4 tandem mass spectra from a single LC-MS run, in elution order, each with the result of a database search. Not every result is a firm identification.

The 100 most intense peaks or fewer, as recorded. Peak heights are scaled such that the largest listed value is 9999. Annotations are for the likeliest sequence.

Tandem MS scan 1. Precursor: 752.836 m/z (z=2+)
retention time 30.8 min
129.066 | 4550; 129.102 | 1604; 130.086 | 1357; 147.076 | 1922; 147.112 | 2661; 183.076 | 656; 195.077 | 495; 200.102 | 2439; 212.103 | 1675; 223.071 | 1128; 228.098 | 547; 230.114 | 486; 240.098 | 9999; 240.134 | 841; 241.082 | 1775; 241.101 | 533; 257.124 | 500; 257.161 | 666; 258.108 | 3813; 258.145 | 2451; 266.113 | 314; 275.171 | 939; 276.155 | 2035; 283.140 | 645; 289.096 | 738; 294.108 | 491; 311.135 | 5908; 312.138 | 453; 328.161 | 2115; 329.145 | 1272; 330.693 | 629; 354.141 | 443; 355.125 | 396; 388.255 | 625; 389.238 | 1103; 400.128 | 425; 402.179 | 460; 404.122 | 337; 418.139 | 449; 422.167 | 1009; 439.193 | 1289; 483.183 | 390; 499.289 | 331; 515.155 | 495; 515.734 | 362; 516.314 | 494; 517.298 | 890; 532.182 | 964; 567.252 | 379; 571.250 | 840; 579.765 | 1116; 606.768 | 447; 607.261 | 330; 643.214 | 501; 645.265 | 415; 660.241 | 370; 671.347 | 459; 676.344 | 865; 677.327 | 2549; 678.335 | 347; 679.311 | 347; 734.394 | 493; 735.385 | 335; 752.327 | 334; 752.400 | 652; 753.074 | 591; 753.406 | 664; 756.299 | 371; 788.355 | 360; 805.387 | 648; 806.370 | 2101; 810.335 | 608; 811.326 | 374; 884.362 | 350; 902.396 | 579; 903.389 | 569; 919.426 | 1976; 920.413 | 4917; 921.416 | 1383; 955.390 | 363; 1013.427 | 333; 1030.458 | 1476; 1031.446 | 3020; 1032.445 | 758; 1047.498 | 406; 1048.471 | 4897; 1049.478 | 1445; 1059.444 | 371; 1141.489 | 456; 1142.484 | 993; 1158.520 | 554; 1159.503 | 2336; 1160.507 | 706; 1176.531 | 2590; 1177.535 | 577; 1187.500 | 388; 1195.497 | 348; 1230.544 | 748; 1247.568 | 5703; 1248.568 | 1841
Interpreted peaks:
240.098 → b2-H2O
311.135 → b3-H2O
1247.568 → y10
920.413 → y7
1048.471 → y8
258.108 → b2
1031.446 → y8-NH3
147.112 → y1
1176.531 → y9
677.327 → y5
258.145 → y2-NH3
200.102 → int(QA)
1159.503 → y9-NH3
328.161 → int(QAQ)
806.370 → y6
1248.568 → y10 13C
241.082 → b2-NH3
129.102 → y1-H2O
1030.458 → y8-H2O
1049.478 → y8 13C
921.416 → y7 13C
130.086 → y1-NH3
439.193 → b4-H2O
329.145 → b3
579.765 → y9-H2O(2+)
532.182 → int(QNEC(+57.02))
275.171 → y2
517.298 → y4
1032.445 → y8-NH3 13C
1230.544 → y10-NH3
1160.507 → y9-NH3 13C
257.161 → y2-H2O
388.255 → y3
810.335 → b7-H2O
902.396 → y7-H2O
1177.535 → y9 13C
1158.520 → y9-H2O
241.101 → b2-H2O 13C
257.124 → int(QQ)
230.114 → a2
312.138 → b3-H2O 13C
567.252 → b5-H2O
811.326 → b7-NH3
515.734 → y8-H2O(2+)
788.355 → y6-H2O
678.335 → y5 13C
679.311 → y11-H2O(2+)
404.122 → int(NEC(+57.02))
499.289 → y4-H2O
Ranking:
1. EQAQQNEC(+57.02)Q(+0.98)IQK - 65%
2. EQAQQNEC(+57.02)QIQ(+0.98)K - 30%
Localization is not certain.

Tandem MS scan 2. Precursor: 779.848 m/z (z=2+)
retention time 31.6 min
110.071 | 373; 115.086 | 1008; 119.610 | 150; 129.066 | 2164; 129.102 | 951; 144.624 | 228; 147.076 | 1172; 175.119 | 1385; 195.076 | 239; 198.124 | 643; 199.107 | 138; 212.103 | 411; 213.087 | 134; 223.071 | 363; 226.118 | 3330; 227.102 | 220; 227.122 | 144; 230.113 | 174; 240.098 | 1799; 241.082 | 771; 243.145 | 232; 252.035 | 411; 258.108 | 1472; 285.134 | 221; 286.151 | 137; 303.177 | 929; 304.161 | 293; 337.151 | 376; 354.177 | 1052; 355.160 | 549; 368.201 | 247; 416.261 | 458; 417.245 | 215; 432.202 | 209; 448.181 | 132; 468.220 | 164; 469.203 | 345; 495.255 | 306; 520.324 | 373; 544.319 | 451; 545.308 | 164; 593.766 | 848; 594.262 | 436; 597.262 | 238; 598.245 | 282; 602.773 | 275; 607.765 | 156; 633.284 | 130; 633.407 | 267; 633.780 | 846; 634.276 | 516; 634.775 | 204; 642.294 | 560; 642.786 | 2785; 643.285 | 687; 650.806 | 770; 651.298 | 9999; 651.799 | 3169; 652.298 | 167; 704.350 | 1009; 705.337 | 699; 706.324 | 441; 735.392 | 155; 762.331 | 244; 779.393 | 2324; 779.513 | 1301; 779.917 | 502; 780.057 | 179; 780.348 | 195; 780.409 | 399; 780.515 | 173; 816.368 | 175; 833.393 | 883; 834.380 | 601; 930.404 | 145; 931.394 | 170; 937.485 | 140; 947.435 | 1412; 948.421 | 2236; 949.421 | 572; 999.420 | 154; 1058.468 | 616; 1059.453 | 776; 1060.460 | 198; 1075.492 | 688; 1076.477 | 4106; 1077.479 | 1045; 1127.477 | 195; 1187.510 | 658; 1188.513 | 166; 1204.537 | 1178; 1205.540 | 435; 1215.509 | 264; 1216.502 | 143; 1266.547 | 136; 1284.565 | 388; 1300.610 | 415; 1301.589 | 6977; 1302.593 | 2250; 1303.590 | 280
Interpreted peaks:
651.298 → y10(2+)
1301.589 → y10
1076.477 → y8
226.118 → int(QP)
651.799 → y10(2+) 13C
642.786 → y10-NH3(2+)
1302.593 → y10 13C
948.421 → y7
240.098 → b2-H2O
258.108 → b2
175.119 → y1
1204.537 → y9
354.177 → int(QPQ)
1077.479 → y8 13C
704.350 → y5
303.177 → y2
833.393 → y6
593.766 → y9-H2O(2+)
1059.453 → y8-NH3
241.082 → b2-NH3
643.285 → y10-NH3(2+) 13C
1187.510 → y9-NH3
198.124 → int(QP-CO)
1058.468 → y8-H2O
949.421 → y7 13C
642.294 → y10-H2O(2+)
355.160 → b3
416.261 → y3
544.319 → y4
706.324 → y11-H2O(2+)
594.262 → y9-H2O(2+) 13C
1205.540 → y9 13C
1284.565 → y10-NH3
337.151 → b3-H2O
469.203 → int(PQQN(+0.98))
598.245 → int(PQQN(+0.98)E)
1303.590 → y10 13C2
602.773 → y9(2+)
1060.460 → y8-NH3 13C
816.368 → y6-NH3
230.113 → a2
931.394 → y7-NH3
652.298 → y10(2+) 13C2
1188.513 → y9-NH3 13C
930.404 → y7-H2O
227.122 → int(QP) 13C
286.151 → y2-NH3
Ranking:
1. EQPQQN(+0.98)EC(+57.02)QIQR - 95%
Modified residues: deamidation on N6 and carbamidomethylation on C8; Bond coverage: 10 of 11

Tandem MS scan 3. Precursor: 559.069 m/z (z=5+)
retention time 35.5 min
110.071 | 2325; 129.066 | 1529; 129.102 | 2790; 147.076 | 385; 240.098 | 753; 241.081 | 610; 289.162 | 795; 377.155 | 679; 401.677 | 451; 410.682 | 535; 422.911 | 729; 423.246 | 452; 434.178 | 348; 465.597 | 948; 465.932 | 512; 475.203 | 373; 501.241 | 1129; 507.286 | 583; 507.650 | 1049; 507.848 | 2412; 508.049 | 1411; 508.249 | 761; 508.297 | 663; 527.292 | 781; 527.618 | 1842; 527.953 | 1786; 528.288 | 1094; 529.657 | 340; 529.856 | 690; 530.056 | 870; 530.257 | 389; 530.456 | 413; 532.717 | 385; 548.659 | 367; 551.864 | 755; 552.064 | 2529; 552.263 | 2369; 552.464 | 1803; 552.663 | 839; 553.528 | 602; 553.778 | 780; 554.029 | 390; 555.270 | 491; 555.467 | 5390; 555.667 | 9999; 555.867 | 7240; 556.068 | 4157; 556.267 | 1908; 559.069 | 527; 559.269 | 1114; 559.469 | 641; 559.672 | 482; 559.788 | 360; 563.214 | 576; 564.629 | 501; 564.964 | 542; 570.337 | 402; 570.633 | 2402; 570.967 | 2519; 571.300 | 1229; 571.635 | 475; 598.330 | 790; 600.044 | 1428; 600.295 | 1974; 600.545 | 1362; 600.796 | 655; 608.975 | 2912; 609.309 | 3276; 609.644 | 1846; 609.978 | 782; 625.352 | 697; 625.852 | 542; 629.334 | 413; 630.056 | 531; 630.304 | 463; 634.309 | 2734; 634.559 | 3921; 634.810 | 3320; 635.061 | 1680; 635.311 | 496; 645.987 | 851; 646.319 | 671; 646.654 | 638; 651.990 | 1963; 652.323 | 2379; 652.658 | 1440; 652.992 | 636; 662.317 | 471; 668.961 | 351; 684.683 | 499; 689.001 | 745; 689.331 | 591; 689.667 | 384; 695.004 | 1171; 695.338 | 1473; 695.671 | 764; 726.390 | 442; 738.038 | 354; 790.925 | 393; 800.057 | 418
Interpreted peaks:
555.667 → precursor-NH3(5+)
555.867 → precursor-NH3(5+) 13C
555.467 → precursor-H2O(5+)
556.068 → precursor-NH3(5+) 13C2
609.309 → y15(3+) 13C
608.975 → y15(3+)
570.967 → y14(3+) 13C
507.848 → y21(5+) 13C
570.633 → y14(3+)
652.323 → y16(3+) 13C
110.071 → H immonium
651.990 → y16(3+)
556.267 → precursor-NH3(5+) 13C3
609.644 → y15(3+) 13C2
527.618 → y13(3+)
527.953 → y13(3+) 13C
695.338 → y17(3+) 13C
652.658 → y16(3+) 13C2
508.049 → y21(5+) 13C2
571.300 → y14(3+) 13C2
695.004 → y17(3+)
559.269 → precursor(5+) 13C
528.288 → y13(3+) 13C2
507.650 → y21(5+)
465.597 → y11(3+)
609.978 → y15(3+) 13C3
695.671 → y17(3+) 13C2
508.249 → y21(5+) 13C3
240.098 → b2-H2O
422.911 → y10(3+)
625.352 → y10-NH3(2+)
377.155 → b3-H2O
508.297 → y4-NH3
559.469 → precursor(5+) 13C2
652.992 → y16(3+) 13C3
241.081 → b2-NH3
507.286 → y8(2+)
625.852 → y10-NH3(2+) 13C
410.682 → b7-H2O(2+)
559.069 → precursor(5+)
465.932 → y11(3+) 13C
559.672 → precursor(5+) 13C3
571.635 → y14(3+) 13C3
423.246 → y10(3+) 13C
790.925 → y13(2+)
532.717 → b9-H2O(2+)
475.203 → b8-H2O(2+)
434.178 → b4-H2O
Ranking:
1. QQ(+0.98)HGEKEEDEGEQPRPFPFPRPR - 20%
2. Q(+0.98)QHGEKEEDEGEQPRPFPFPRPR - 20%
3. something else - 60%
Localization is not certain.

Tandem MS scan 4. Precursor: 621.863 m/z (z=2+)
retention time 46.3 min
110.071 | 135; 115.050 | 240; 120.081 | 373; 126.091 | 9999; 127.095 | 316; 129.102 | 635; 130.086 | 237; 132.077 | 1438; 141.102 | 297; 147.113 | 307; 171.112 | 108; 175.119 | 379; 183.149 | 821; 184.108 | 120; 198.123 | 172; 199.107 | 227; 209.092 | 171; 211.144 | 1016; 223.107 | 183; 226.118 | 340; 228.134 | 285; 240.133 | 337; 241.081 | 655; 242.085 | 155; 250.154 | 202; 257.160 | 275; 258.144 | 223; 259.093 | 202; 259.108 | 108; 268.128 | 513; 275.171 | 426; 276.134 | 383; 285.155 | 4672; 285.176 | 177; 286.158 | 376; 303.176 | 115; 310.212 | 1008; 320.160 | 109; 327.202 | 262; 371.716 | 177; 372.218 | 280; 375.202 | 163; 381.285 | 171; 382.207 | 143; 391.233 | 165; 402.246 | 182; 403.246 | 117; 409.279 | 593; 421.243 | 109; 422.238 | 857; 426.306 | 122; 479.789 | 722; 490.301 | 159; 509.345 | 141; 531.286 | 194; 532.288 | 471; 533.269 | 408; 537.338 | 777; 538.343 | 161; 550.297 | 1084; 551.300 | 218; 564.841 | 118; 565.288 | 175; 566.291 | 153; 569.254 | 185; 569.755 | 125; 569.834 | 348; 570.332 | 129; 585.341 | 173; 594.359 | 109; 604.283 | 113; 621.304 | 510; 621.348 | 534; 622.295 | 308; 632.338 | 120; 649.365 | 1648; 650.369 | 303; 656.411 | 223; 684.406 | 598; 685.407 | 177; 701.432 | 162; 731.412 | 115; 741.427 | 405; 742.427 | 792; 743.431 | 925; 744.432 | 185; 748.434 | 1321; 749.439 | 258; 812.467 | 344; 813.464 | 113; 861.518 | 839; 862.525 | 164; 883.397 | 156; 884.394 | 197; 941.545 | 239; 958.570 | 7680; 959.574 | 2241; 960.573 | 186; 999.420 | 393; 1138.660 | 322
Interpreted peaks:
126.091 → K(ac)-NH3 immonium
958.570 → y8
285.155 → b2
959.574 → y8 13C
649.365 → y5
748.434 → y6
550.297 → y4
211.144 → int(PL)
310.212 → int(PLV)
422.238 → y3
861.518 → y7
183.149 → int(PL-CO)
537.338 → int(PLVVQ)
479.789 → y8(2+)
129.102 → y1-H2O
684.406 → int(PLVVQF)
409.279 → int(PLVV)
268.128 → b2-NH3
532.288 → y4-H2O
275.171 → y2
533.269 → y4-NH3
276.134 → int(QF)
286.158 → b2 13C
120.081 → F immonium
127.095 → K(ac)-NH3 immonium 13C
147.113 → y1
650.369 → y5 13C
228.134 → int(VQ)
257.160 → a2
327.202 → int(VVQ)
749.439 → y6 13C
941.545 → y8-NH3
130.086 → y1-NH3
258.144 → y2-NH3
551.300 → y4 13C
960.573 → y8 13C2
402.246 → b7-H2O(2+)
685.407 → int(PLVVQF) 13C
862.525 → y7 13C
375.202 → int(VQF)
538.343 → int(PLVVQ) 13C
382.207 → b3
632.338 → y5-NH3
564.841 → y9(2+)
731.412 → y6-NH3
594.359 → b5
Ranking:
1. NK(+42.01)PLVVQFQK - 90%
Modified residues: acetylation on K2; Bond coverage: 9 of 9

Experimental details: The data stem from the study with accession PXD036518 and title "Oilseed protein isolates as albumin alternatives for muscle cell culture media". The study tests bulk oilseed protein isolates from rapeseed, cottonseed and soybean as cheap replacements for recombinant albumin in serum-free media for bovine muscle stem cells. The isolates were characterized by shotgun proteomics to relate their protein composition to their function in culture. Alkaline extraction (pH 12.5), acid precipitation (pH 4.5), resolubilization at pH 7.2, 3 kDa ultrafiltration; DTT/IAA, S-trap trypsin digestion; nanoLC C18 100-min gradient, Orbitrap Exploris 480 DDA. Experimental condition: organism: Glycine max; material: soybean protein isolate; extract: alkaline extraction, acid precipitation, soluble at pH 7.2, ultrafiltration 3 kDa. Digestion of the proteins employed trypsin. Spectra were acquired by HCD fragmentation; the instrument was Orbitrap Exploris 480.